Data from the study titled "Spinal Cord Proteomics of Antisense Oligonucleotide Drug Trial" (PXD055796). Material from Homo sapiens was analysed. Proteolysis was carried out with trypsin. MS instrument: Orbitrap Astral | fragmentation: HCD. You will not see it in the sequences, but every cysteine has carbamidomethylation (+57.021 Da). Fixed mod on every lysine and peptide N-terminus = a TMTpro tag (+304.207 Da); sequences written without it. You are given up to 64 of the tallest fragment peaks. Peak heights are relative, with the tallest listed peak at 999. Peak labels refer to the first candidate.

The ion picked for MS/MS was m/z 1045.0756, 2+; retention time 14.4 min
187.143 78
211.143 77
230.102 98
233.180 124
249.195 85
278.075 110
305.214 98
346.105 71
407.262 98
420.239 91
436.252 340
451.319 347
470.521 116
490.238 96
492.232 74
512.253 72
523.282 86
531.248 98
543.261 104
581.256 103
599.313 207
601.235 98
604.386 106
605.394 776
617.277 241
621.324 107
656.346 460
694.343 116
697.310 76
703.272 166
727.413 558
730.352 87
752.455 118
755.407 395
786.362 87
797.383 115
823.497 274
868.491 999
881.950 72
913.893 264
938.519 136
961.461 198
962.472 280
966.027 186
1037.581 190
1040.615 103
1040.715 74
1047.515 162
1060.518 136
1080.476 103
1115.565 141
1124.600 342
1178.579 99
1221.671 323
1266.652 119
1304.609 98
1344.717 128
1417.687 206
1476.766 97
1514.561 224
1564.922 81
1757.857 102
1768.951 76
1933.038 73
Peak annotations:
- y_1 +K, 451.32
- y_3 +PG, 605.39
- y_4 +F, 752.46
- y_5 +A, 823.50
- y_6 +N(deam), 938.52
- y_7 +W, 1124.60
- y_8 +P, 1221.67
- b_1 +M, 436.25
- b_2 +Y, 599.31
- b_3 +G, 656.35
- b_4 +V, 755.41
- b_5 +L, 868.49
- b_8 +PWN(deam), 1266.65
- a_4, 727.41
- internal LP, 211.14
- internal LPWN(deam), 512.25
- whole tag, 305.21
Proposed peptide: MYGVLPWN(deam)AFPGK
Probability correct: 99%
PTMs: deamidation on N8
Monoisotopic mass: 2088.1364 Da
Share of listed intensity explained: 50%
Bond coverage: 11 of 12
Protein: Myelin proteolipid protein (PLP1, P60201)
Location: 206-218
Organism: Homo sapiens
Stretches of unproven order: P11-G12